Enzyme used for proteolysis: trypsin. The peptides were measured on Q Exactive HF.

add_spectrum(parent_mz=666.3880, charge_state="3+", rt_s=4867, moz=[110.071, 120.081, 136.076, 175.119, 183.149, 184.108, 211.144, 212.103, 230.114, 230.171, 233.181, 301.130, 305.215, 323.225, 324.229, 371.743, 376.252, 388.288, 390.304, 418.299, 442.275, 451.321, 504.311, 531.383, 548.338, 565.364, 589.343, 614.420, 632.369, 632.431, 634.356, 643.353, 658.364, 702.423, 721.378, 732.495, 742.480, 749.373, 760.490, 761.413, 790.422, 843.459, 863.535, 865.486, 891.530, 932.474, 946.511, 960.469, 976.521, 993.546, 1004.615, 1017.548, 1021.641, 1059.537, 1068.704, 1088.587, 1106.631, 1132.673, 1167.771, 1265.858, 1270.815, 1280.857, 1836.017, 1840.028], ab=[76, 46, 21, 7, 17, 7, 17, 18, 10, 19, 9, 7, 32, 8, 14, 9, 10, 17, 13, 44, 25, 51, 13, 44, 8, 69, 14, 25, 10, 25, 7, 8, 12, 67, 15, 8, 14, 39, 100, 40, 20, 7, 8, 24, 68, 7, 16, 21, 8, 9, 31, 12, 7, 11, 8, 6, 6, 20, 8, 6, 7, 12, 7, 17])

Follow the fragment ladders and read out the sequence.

Converting the precursor at m/z 666.3880 (3+) to neutral mass gives 1996.142 Da.

Start at 19.018 (water plus a proton) and follow the y series from the C-terminus:
y1 451.321: +432.303 = K(+304.21)
y2 565.364: +114.043 = N
y3 702.423: +137.059 = H
y4 865.486: +163.063 = Y
y5 993.546: +128.060 = Q
y6 1106.631: +113.085 = L/I
Final y -> MH+: 890.52 = an unread stretch

Start at 1.007 (a proton) and follow the b series from the N-terminus:
b1 418.299: +417.292 = L/I with the terminal +304.21
b2 531.383: +113.084 = L/I
b3 632.431: +101.048 = T
b4 760.490: +128.059 = Q
b5 891.530: +131.040 = M
b6 1004.615: +113.085 = L/I
b7 1132.673: +128.058 = Q

Matched peptide: (tmtpro)-IITQMLQYHNK(tmtpro). Calculated mass: 1996.142 Da. The steps do not tell L from I, so the letters chosen there are not shown by the ladders.

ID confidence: confident
What each peak is: [(110.071, "immonium H"), (136.076, "immonium Y"), (212.103, "TQ-H2O internal"), (230.114, "TQ internal"), (301.130, "YH internal"), (305.215, "tag ion"), (390.304, "a1"), (418.299, "b1"), (451.321, "y1"), (531.383, "b2"), (548.338, "y2-NH3"), (565.364, "y2"), (614.420, "b3-H2O"), (632.431, "b3"), (702.423, "y3"), (732.495, "a4"), (742.480, "b4-H2O"), (760.490, "b4"), (863.535, "a5"), (865.486, "y4"), (891.530, "b5"), (976.521, "y5-NH3"), (993.546, "y5"), (1004.615, "b6"), (1106.631, "y6"), (1132.673, "b7")]
Likely co-fragmented peptide: (tmtpro)-AQQEFAAGVFSNPAVR (3+, m/z 666.02): y1 175.119, y4 442.275, b2 504.311, b3 632.369, y6 643.353, b4 761.413, y7 790.422, y9 946.511, y10 1017.548, y11 1088.587